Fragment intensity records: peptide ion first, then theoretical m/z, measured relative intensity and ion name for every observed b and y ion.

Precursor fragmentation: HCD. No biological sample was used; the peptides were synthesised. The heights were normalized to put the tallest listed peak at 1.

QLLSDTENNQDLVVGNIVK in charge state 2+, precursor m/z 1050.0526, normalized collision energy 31
{147.1128, 0.130} (y1)|{242.1499, 0.540} (b2)|{246.1812, 0.250} (y2)|{355.2340, 0.440} (b3)|{359.2653, 0.120} (y3)|{442.2660, 0.060} (b4)|{473.3082, 0.110} (y4)|{530.3297, 1.000} (y5)|{557.2930, 0.060} (b5)|{629.3981, 0.890} (y6)
{658.3406, 0.030} (b6)|{728.4665, 0.360} (y7)|{787.3832, 0.040} (b7)|{841.5505, 0.240} (y8)|{901.4261, 0.030} (b8)|{929.4813, 0.030} (y17^2)|{956.5775, 0.250} (y9)|{1015.4691, 0.020} (b9)|{1084.6361, 0.150} (y10)|{1143.5277, 0.020} (b10)
{1198.6790, 0.180} (y11)|{1258.5546, 0.030} (b11)|{1312.7219, 0.270} (y12)|{1371.6387, 0.030} (b12)|{1441.7645, 0.140} (y13)|{1470.7070, 0.020} (b13)|{1542.8123, 0.110} (y14)|{1657.8391, 0.060} (y15)|{1744.8712, 0.110} (y16)|{1857.9552, 0.020} (y17)

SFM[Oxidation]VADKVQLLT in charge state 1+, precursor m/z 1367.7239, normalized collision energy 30
{235.1077, 0.060} (b2)|{382.1431, 0.770} (b3)|{481.2115, 0.510} (b4)|{552.2487, 0.490} (b5)|{667.2756, 0.300} (b6)|{701.4556, 0.190} (y6)|{795.3705, 0.220} (b7)|{816.4825, 0.160} (y7)|{894.4390, 1.000} (b8)|{1022.4976, 0.510} (b9)
{1135.5817, 0.420} (b10)|{1248.6656, 0.320} (b11)

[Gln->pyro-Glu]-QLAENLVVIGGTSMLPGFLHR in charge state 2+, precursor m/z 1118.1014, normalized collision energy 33
{175.1190, 0.060} (y1)|{296.1605, 0.070} (b3)|{312.1779, 0.040} (y2)|{425.2031, 0.090} (b4)|{425.2619, 0.030} (y3)|{539.2460, 0.340} (b5)|{572.3303, 0.010} (y4)|{629.3518, 0.010} (y5)|{652.3301, 1.000} (b6)|{726.4045, 0.280} (y6)
{751.3985, 0.270} (b7)|{839.4886, 0.050} (y7)|{850.4669, 0.070} (b8)|{963.5510, 0.010} (b9)|{970.5291, 0.030} (y8)|{1057.5612, 0.050} (y9)|{1158.6088, 0.030} (y10)|{1215.6302, 0.090} (y11)|{1272.6517, 0.410} (y12)|{1385.7358, 0.250} (y13)
{1484.8042, 0.240} (y14)|{1583.8727, 0.070} (y15)

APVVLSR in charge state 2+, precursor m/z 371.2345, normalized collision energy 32
{169.0972, 0.260} (b2)|{175.1190, 0.170} (y1)|{262.1510, 0.080} (y2)|{268.1656, 0.060} (b3)|{335.7159, 0.200} (y6^2)|{375.2350, 0.300} (y3)|{474.3035, 1.000} (y4)|{573.3719, 0.770} (y5)|{670.4246, 0.110} (y6)

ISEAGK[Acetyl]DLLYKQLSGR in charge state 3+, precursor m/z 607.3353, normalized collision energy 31
{175.1190, 0.020} (y1)|{201.1234, 0.130} (b2)|{232.1404, 0.030} (y2)|{319.1725, 0.090} (y3)|{330.1660, 0.020} (b3)|{344.7086, 0.020} (y6^2)|{401.2031, 0.010} (b4)|{426.2403, 0.030} (y7^2)|{432.2565, 0.100} (y4)|{482.7823, 0.030} (y8^2)
{539.3244, 0.070} (y9^2)|{560.3151, 0.170} (y5)|{596.8379, 0.110} (y10^2)|{681.8906, 0.090} (y11^2)|{688.4100, 0.180} (y6)|{710.4014, 0.510} (y12^2)|{743.3570, 0.030} (b7)|{745.9199, 0.640} (y13^2)|{810.4412, 0.460} (y14^2)|{851.4734, 0.280} (y7)
{853.9572, 1.000} (y15^2)|{856.4411, 0.020} (b8)|{964.5574, 0.180} (y8)|{1077.6415, 0.100} (y9)|{1192.6685, 0.150} (y10)|{1362.7739, 0.010} (y11)|{1419.7954, 0.020} (y12)|{1490.8325, 0.010} (y13)

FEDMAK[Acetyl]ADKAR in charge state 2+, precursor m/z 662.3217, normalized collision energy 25
{175.1190, 0.210} (y1)|{246.1561, 0.060} (y2)|{277.1183, 0.340} (b2)|{374.2510, 0.450} (y3)|{392.1452, 0.550} (b3)|{466.7527, 0.670} (y8^2)|{489.2780, 0.210} (y4)|{523.1857, 0.060} (b4)|{524.2662, 1.000} (y9^2)|{560.3151, 0.560} (y5)
{588.7875, 0.380} (y10^2)|{594.2228, 0.060} (b5)|{730.4206, 0.660} (y6)|{764.3284, 0.120} (b6)|{801.4577, 0.590} (y7)|{835.3655, 0.040} (b7)|{932.4982, 0.240} (y8)|{950.3924, 0.180} (b8)|{1047.5251, 0.710} (y9)|{1149.5245, 0.150} (b10)

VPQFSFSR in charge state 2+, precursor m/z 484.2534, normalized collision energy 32
{175.1190, 0.040} (y1)|{197.1284, 0.060} (b2)|{262.1510, 0.040} (y2)|{325.1870, 0.020} (b3)|{386.1928, 0.020} (y6^2)|{409.2194, 0.040} (y3)|{434.7192, 1.000} (y7^2)|{496.2514, 0.200} (y4)|{643.3198, 0.630} (y5)|{771.3784, 0.420} (y6)
{868.4312, 0.140} (y7)

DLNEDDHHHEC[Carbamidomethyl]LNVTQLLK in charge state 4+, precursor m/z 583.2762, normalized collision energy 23
{147.1128, 0.076} (y1)|{229.1183, 0.215} (b2)|{260.1969, 0.051} (y2)|{301.6972, 0.076} (y5^2)|{351.2314, 0.051} (y6^2)|{373.2809, 0.089} (y3)|{468.1741, 0.038} (b11^3)|{501.3395, 0.266} (y4)|{543.6157, 0.025} (y13^3)|{543.8831, 0.228} (b13^3)
{581.9580, 0.025} (y14^3)|{602.3872, 0.633} (y5)|{610.5884, 0.076} (b15^3)|{620.3004, 0.038} (y15^3)|{663.3145, 0.076} (y16^3)|{701.3289, 1.000} (y17^3)|{701.4556, 0.165} (y6)|{701.7574, 0.127} (b11^2)|{746.3904, 0.038} (y12^2)|{758.2995, 0.139} (b12^2)
{815.3210, 0.557} (b13^2)|{815.4985, 0.089} (y7)|{864.8552, 0.139} (b14^2)|{979.4083, 0.038} (b16^2)

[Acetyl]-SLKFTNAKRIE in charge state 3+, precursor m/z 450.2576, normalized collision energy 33
{148.0604, 0.140} (y1)|{261.1445, 0.050} (y2)|{273.1739, 0.050} (y4^2)|{308.6925, 0.220} (y5^2)|{365.7140, 0.220} (y6^2)|{371.2289, 0.070} (b3)|{416.2378, 0.330} (y7^2)|{417.2456, 0.440} (y3)|{489.7720, 0.920} (y8^2)|{518.2973, 0.140} (b4)
{544.8142, 0.150} (b9^2)|{545.3406, 0.660} (y4)|{553.8195, 1.000} (y9^2)|{610.3615, 0.200} (y10^2)|{616.3777, 0.600} (y5)|{619.3450, 0.100} (b5)|{730.4206, 0.450} (y6)|{831.4683, 0.520} (y7)|{978.5367, 0.410} (y8)

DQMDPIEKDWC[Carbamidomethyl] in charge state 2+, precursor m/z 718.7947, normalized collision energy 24
{179.0485, 0.600} (y1)|{244.0928, 1.000} (b2)|{365.1278, 0.070} (y2)|{375.1333, 0.140} (b3)|{474.2182, 0.140} (y7^2)|{480.1548, 0.010} (y3)|{490.1602, 0.310} (b4)|{531.7317, 0.020} (y8^2)|{536.7344, 0.010} (b9^2)|{587.2130, 0.030} (b5)
{597.2519, 0.050} (y9^2)|{608.2497, 0.120} (y4)|{629.7740, 0.030} (b10^2)|{700.2971, 0.050} (b6)|{737.2923, 0.130} (y5)|{829.3397, 0.060} (b7)|{850.3763, 0.040} (y6)|{947.4291, 0.840} (y7)|{1062.4561, 0.270} (y8)|{1072.4615, 0.100} (b9)
{1193.4966, 0.190} (y9)|{1258.5409, 0.160} (b10)